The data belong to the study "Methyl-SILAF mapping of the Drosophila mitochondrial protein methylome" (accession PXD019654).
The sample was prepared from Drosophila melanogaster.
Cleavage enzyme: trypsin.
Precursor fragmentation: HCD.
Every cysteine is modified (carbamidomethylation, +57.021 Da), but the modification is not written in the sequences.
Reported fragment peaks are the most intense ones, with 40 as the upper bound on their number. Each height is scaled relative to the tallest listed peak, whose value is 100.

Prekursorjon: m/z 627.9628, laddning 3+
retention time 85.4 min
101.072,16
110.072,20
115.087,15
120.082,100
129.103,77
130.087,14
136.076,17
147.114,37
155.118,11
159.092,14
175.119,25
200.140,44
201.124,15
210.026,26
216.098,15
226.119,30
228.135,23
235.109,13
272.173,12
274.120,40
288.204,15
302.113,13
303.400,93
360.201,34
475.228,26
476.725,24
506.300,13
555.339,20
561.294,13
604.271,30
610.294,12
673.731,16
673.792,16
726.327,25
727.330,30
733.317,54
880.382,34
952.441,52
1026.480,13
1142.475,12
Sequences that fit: {"LPGKTNEDFFEEDGQR": "90%"}
Elemental formula: C81H120N22O30
Monoisotopic mass: 1880.8541 Da
Matched intensity: 30%
Bonds covered: 7 of 15
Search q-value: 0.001
Assigned peaks: [(175.119, "y1"), (360.201, "y3"), (475.228, "y4"), (604.271, "y5"), (733.317, "y6"), (880.382, "y7"), (1142.475, "y9"), (101.072, "imm(Q)"), (120.082, "imm(F)")]